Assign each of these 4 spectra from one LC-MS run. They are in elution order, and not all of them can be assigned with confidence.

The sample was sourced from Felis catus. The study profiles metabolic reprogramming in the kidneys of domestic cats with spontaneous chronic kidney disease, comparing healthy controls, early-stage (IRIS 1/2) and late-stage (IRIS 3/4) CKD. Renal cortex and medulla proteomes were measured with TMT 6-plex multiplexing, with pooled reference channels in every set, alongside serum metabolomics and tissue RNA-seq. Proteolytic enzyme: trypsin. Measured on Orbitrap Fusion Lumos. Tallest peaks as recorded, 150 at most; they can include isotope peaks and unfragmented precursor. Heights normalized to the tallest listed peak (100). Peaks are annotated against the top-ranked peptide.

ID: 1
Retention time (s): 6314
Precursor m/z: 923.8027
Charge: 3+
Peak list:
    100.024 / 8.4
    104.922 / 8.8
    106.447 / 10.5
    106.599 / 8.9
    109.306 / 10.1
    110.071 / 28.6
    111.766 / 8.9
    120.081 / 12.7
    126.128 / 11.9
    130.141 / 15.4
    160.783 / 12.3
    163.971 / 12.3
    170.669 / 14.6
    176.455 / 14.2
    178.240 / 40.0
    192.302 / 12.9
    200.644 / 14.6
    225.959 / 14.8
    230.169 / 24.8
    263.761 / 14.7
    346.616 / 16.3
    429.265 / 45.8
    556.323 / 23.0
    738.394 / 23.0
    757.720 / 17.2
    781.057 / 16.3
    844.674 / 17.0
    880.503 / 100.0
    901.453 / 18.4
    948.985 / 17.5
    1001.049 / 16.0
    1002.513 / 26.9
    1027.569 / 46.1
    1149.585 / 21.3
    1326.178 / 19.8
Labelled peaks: 556.323 [y6], 880.503 [y9], 1027.569 [y10], 781.057 [y23 3+], 429.265 [b2], 738.394 [b5], 901.453 [b6], 1002.513 [b7], 1149.585 [b8], 110.071 [immonium H], 120.081 [immonium F], 230.169 [whole tag], 126.128 [reporter], 130.141 [reporter]
Plausible peptides:
- (tmt)-AQPPDYTFPSGSGAHFPQVPGGAVR (confidence 90%)
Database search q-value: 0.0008; Residues whose order the peaks leave open: A1-Q2, P3-D5, P9-H15, P17-V19, P20-R25

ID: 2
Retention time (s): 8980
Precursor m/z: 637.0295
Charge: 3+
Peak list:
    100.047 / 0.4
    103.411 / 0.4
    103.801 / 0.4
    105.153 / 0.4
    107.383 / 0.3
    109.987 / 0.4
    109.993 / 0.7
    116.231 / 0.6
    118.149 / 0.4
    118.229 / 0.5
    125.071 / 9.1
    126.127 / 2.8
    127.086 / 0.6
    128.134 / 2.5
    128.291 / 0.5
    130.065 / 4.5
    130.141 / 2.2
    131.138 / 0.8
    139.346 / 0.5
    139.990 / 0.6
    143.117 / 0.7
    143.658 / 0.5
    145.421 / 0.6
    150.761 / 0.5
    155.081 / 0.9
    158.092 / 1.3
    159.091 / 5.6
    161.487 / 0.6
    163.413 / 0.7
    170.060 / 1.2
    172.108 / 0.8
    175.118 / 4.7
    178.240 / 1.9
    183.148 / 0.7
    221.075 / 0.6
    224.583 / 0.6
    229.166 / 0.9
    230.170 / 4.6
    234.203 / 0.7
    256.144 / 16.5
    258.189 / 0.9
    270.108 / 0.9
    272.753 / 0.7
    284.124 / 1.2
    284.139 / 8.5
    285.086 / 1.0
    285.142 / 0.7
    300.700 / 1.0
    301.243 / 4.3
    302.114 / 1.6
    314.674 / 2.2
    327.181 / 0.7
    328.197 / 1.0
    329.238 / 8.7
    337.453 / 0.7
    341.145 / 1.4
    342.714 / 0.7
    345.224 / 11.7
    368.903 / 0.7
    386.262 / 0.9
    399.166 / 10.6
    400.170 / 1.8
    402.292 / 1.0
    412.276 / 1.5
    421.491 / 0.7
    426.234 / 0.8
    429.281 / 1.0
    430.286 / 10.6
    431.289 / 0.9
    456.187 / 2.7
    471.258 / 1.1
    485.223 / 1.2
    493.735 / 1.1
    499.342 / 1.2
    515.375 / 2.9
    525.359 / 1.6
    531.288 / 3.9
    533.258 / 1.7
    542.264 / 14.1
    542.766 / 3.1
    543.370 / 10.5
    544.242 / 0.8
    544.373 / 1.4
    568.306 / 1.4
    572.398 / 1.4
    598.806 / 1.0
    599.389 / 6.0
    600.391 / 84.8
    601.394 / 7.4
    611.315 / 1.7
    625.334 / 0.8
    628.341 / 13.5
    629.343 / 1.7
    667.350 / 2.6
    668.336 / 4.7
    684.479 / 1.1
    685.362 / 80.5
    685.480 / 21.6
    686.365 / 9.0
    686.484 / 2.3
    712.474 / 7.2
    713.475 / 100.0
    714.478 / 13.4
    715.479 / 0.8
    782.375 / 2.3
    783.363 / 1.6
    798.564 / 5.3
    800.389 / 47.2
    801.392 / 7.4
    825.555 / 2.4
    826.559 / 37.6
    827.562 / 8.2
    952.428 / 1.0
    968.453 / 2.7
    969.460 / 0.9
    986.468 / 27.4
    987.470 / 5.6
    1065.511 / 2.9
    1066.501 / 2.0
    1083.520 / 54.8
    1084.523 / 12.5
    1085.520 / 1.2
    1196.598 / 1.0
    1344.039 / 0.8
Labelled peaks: 175.118 [y1], 345.224 [y3], 531.288 [y5], 628.341 [y6], 314.674 [y6 2+], 685.362 [y7], 800.389 [y8], 986.468 [y9], 493.735 [y9 2+], 1083.520 [y10], 542.264 [y10 2+], 1196.598 [y11], 598.806 [y11 2+], 329.238 [b1], 430.286 [b2], 543.370 [b3], 600.391 [b4], 713.475 [b5], 826.559 [b6], 158.092 [y1-NH3], 328.197 [y3-NH3], 611.315 [y6-NH3], 667.350 [y7-H2O], 668.336 [y7-NH3], 782.375 [y8-H2O], 783.363 [y8-NH3], 968.453 [y9-H2O], 485.223 [y9-NH3 2+], 1065.511 [y10-H2O], 1066.501 [y10-NH3], 533.258 [y10-H2O 2+], 412.276 [b2-H2O], 525.359 [b3-H2O], 301.243 [a1], 402.292 [a2], 515.375 [a3], 572.398 [a4], 685.480 [a5], 798.564 [a6], 127.086 [internal GP-CO], 155.081 [internal GP], 256.144 [internal PW-CO], 270.108 [internal DGP], 284.124 [internal PGE], 284.139 [internal PW], 302.114 [internal WD], 341.145 [internal GPGE], 399.166 [internal PWD], 456.187 [internal PWDG], 159.091 [immonium W], 230.170 [whole tag], 126.127 [reporter], 128.134 [reporter], 130.141 [reporter], 131.138 [reporter], 285.142 [internal PW 13C], 400.170 [internal PWD 13C], 431.289 [b2 13C], 542.766 [y10 2+ 13C], 544.373 [b3 13C], 601.394 [b4 13C], 629.343 [y6 13C], 686.365 [y7 13C], 686.484 [a5 13C], 714.478 [b5 13C], 715.479 [b5 13C2], 801.392 [y8 13C], 827.562 [b6 13C], 969.460 [y9-H2O 13C], 987.470 [y9 13C], 1084.523 [y10 13C], 1085.520 [y10 13C2]
Plausible peptides:
- (tmt)-VTIGLLPWDGPGEGLR (confidence 99%)
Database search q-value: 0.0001; Residues whose order the peaks leave open: G12-E13, G14-L15

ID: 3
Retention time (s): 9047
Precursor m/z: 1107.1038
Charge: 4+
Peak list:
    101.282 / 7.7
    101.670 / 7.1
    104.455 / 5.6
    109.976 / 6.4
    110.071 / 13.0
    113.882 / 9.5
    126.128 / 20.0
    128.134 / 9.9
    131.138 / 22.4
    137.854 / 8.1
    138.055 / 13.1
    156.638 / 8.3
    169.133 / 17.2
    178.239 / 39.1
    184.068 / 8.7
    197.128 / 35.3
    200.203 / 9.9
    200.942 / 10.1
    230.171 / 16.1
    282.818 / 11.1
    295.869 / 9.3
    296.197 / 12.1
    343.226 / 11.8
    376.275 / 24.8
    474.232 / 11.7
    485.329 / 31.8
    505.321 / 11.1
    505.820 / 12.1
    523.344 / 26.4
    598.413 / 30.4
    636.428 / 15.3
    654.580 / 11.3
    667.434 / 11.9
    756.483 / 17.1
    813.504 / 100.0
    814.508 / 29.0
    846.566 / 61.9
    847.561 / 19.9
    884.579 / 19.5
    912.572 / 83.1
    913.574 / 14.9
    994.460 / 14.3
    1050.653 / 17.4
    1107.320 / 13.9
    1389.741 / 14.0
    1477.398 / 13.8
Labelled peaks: 376.275 [y1], 523.344 [y2], 636.428 [y3], 846.566 [y5], 1050.653 [y7], 485.329 [b3], 598.413 [b4], 756.483 [b6], 813.504 [b7], 912.572 [b8], 667.434 [b5-H2O], 884.579 [a8], 169.133 [internal VP-CO], 197.128 [internal VP], 296.197 [internal VPV], 110.071 [immonium H], 230.171 [whole tag], 126.128 [reporter], 128.134 [reporter], 131.138 [reporter], 814.508 [b7 13C], 913.574 [b8 13C]
Plausible peptides:
- (tmt)-AIAISAGVPVVPGTDAPITSLHEAHEFSNTYGFPIIFK(tmt) (confidence 90%)
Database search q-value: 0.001; Residues whose order the peaks leave open: A1-A3, S5-A6, P9-Y31, G32-F33, P34-I35

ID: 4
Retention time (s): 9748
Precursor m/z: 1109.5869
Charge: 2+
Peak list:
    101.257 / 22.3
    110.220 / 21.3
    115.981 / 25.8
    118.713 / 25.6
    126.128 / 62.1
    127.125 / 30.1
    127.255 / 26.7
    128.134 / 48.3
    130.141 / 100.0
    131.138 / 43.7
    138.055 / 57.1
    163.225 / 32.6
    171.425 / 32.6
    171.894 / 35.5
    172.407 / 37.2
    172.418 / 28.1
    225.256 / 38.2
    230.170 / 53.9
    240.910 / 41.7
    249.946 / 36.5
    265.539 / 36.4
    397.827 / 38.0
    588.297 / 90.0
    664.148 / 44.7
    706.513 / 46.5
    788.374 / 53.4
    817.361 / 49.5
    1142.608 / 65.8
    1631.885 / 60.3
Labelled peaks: 588.297 [b3], 788.374 [b5], 1142.608 [b9], 230.170 [whole tag], 126.128 [reporter], 127.125 [reporter], 128.134 [reporter], 130.141 [reporter], 131.138 [reporter]
Plausible peptides:
- (tmt)-GWDAEIGIAPWQVMLFR (confidence 60%)
- anything else (confidence 40%)